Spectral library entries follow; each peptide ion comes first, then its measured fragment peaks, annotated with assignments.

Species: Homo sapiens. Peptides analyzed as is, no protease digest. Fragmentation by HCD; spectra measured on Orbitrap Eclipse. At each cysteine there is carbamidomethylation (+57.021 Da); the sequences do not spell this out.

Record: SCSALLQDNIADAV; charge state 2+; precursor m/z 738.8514
120.080 0.22
131.069 0.21
143.116 0.17
147.100 0.55
159.075 0.64 internal SA
171.102 0.29
181.577 0.21
187.070 0.83 internal AD
189.121 0.94 y2+
200.140 0.17
203.127 0.24
213.031 0.16
226.082 0.22
230.074 0.49
233.164 0.17
242.149 0.21 internal LQ
244.091 0.45 internal QD
248.069 0.71 b2+
258.108 0.37 internal ADA
272.160 0.28 internal SAL
311.171 0.19
317.090 0.42 b3-H2O+
335.102 0.26 b3+
341.110 0.21
343.159 0.27 internal DNI
357.177 0.23 y4-H2O+
358.135 0.34 internal QDN
388.129 1.00 b4-H2O+
406.139 0.60 b4+
414.195 0.23
426.200 0.39
454.194 0.30
471.224 0.42
474.203 0.28
491.230 0.24 a5+
501.211 0.68 b5-H2O+
519.224 0.93 b5+
529.233 0.32
542.255 0.16
551.765 0.22
567.292 0.27
584.302 0.34 y6-H2O+
587.295 0.20
604.308 0.21 a6+
614.298 0.39 b6-H2O+
632.312 0.65 b6+
639.276 0.19
640.261 0.15
657.285 0.53
697.372 0.33
728.333 0.17
733.401 0.17
742.365 0.16 b7-H2O+
760.360 0.35 b7+
770.368 0.33
845.405 0.22 y8+
846.395 0.17
875.403 0.28 b8+
950.523 0.23
972.437 0.22
989.437 0.73 b9+
1102.503 0.37 b10+
1103.535 0.20
1288.583 0.16 b12+
Match probability: 0.99

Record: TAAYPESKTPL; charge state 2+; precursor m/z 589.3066
129.101 0.20
136.075 0.33 imm. Y
145.096 0.37 a2+
173.091 0.81 b2+
181.552 0.05
199.107 0.21 internal TP
207.113 0.21
210.025 0.06
216.094 0.04
216.135 0.13 a3+
226.120 0.06 b3-H2O+
227.103 0.18 internal PE
229.154 0.44 y2+
235.110 0.05
244.129 1.00 b3+
261.122 0.04 internal YP
314.135 0.12 internal PES
317.184 0.06 internal SKT
330.203 0.07 y3+
345.176 0.04 internal ESK
362.171 0.07
379.198 0.20 a4+
386.217 0.32 y7++
407.192 0.09 b4+
413.253 0.10
424.217 0.07
442.230 0.33 internal PESK
443.240 0.05
446.226 0.06 internal ESKT
467.747 0.07 y8++
472.258 0.13
481.243 0.09
499.248 0.04
507.255 0.22
516.780 0.10
525.269 0.15
543.278 0.70 internal PESKT
545.311 0.08
545.971 0.05
570.300 0.04
571.316 0.04
579.318 0.05
580.299 0.04 parent-H2O++
605.289 0.04
608.026 0.07
608.353 0.08
608.695 0.09
609.030 0.07
674.365 0.04 y6+
706.342 0.08
712.419 0.04
753.413 0.09 y7-H2O+
754.398 0.04 y7-NH3+
771.423 0.70 y7+
774.353 0.06
774.868 0.04
775.898 0.04
777.376 0.09
924.450 0.05
934.480 0.13 y8+
935.496 0.04
942.531 0.04
949.459 0.16 b9+
1005.522 0.06 y9+
Match probability: 0.99

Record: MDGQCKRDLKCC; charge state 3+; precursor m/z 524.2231
120.079 0.04
129.100 0.34
133.041 0.13 imm. C(cam)
156.076 0.05
174.057 0.12
179.047 0.27 y1+
180.112 0.05
181.558 0.08
201.068 0.14
210.025 0.05
219.078 0.14 a2+
229.153 0.13
247.073 0.15 b2+
255.145 0.05
321.068 0.07 y2-H2O+
322.055 0.08
337.700 0.10
339.078 0.38 y2+
391.205 0.06
442.202 0.15 y10+++
451.267 0.04
467.175 0.08 y3+
480.546 0.14 y11+++
487.883 0.08
488.551 0.05
493.762 0.05
506.245 0.10
507.241 0.07
509.943 0.04
518.221 0.10 parent-H2O+++
518.552 0.10 parent-NH3+++
519.264 0.07
551.280 0.04
551.773 0.04
570.261 0.13 y8++
573.777 0.08
576.779 0.09
586.312 0.04
616.786 0.05 b10++
617.299 0.06
625.773 0.05 y9-NH3++
631.292 0.06
634.292 0.04 y9++
654.289 0.06 y10-NH3++
662.800 0.64 y10++
674.804 0.05
711.311 0.12 y11-H2O++
711.809 0.14 y11-NH3++
720.313 1.00 y11++
725.321 0.04
728.307 0.07
745.349 0.08
801.431 0.05
842.375 0.04
851.391 0.06 y6+
860.372 0.09
875.460 0.06
973.431 0.05
979.462 0.05 y7+
986.514 0.09
990.487 0.06
1101.540 0.14
1102.529 0.05
1139.485 0.05
Match probability: 0.99

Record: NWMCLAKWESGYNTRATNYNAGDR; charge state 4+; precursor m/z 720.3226
120.079 0.26
129.101 0.32
130.064 0.16
136.074 0.20 imm. Y
142.061 0.08
159.090 0.37 imm. W
175.118 0.17 y1+
200.138 0.07 internal AK
242.148 0.10
243.134 0.10
246.127 0.14
256.107 0.13
273.133 0.59 a2+
274.128 0.13
276.134 0.14
284.102 0.09 b2-NH3+
292.077 0.18 internal MC
301.129 0.25 b2+
302.143 0.09
355.163 0.08
388.131 0.14
389.126 0.27
402.238 0.19
405.164 0.11 internal MCL
418.202 0.08 y4+
432.170 0.11 b3+
509.809 0.25
532.244 0.10 y5+
677.315 0.09
701.996 0.14
703.311 0.10
711.822 0.36
712.311 0.08
716.321 0.07
758.365 0.08 y13++
763.024 0.10 y20+++
763.370 0.09
786.862 0.22 y14++
793.361 0.11
816.376 0.36 y21+++
821.864 0.65 y15-NH3++
830.377 0.56 y15++
854.383 0.07
860.050 0.67 y22+++
864.406 0.65
878.404 1.00
886.399 0.10 b7-H2O+
894.900 0.33 y16++
922.408 0.08
925.405 0.21
937.939 0.24
951.938 0.45
963.423 0.08 y9-H2O+
981.444 0.09 y9+
987.935 0.62 y17++
1015.972 0.20
1018.599 0.08
1019.605 0.09
1051.980 0.18 y18++
1087.479 0.15
1088.001 0.17
1088.521 0.08
1089.036 0.08
1144.548 0.11
Match probability: 0.99